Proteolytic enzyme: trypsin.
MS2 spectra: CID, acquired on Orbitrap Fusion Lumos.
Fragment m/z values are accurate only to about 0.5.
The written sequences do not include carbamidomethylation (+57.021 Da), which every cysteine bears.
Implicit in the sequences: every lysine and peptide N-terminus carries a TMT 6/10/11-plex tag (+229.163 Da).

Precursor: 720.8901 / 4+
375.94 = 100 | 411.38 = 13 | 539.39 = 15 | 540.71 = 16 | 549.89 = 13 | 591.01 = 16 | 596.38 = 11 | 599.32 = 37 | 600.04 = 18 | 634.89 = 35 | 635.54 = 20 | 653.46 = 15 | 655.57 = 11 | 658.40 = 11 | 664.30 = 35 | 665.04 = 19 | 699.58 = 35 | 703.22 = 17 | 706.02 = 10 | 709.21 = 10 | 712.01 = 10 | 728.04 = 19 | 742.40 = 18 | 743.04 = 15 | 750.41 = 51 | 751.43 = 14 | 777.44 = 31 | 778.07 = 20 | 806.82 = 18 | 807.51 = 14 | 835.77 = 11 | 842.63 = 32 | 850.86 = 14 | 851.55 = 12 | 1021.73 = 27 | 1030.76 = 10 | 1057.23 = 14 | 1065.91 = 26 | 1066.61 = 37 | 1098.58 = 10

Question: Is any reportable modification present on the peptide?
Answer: Modifications to report: none.

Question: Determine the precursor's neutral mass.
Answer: The m/z less the proton mass (1.00728), all multiplied by 4, is 2879.531 Da.

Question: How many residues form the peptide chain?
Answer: 22 amino acid residues.

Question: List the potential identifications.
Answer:
* LEWPLTEVAEGVFETEAPGGYK	0.99

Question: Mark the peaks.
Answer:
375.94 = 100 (y5 2+ or y1) | 411.38 = 13 (y6 2+) | 539.39 = 15 (y2) | 540.71 = 16 (?) | 549.89 = 13 (?) | 591.01 = 16 (y9 2+) | 596.38 = 11 (y3) | 599.32 = 37 (b8 2+) | 600.04 = 18 (?) | 634.89 = 35 (b9 2+) | 635.54 = 20 (?) | 653.46 = 15 (y4) | 655.57 = 11 (?) | 658.40 = 11 (b3) | 664.30 = 35 (y10 2+) | 665.04 = 19 (?) | 699.58 = 35 (b10 2+) | 703.22 = 17 (?) | 706.02 = 10 (?) | 709.21 = 10 (?) | 712.01 = 10 (?) | 728.04 = 19 (b11 2+) | 742.40 = 18 (y12 2+) | 743.04 = 15 (?) | 750.41 = 51 (y5) | 751.43 = 14 (y5 M+1) | 777.44 = 31 (b12 2+) | 778.07 = 20 (?) | 806.82 = 18 (y13 2+) | 807.51 = 14 (?) | 835.77 = 11 (?) | 842.63 = 32 (y14 2+) | 850.86 = 14 (b13 2+) | 851.55 = 12 (?) | 1021.73 = 27 (b16-H2O 2+) | 1030.76 = 10 (b16 2+) | 1057.23 = 14 (b17-H2O 2+) | 1065.91 = 26 (b17 2+) | 1066.61 = 37 (?) | 1098.58 = 10 (b7)

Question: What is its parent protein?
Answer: Glyoxalase domain-containing protein 4 (GLOD4, Q9HC38), residues 118 to 139.

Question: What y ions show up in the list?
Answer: y2, y3, y4, y5, y6, y9, y10, y12, y13 and y14.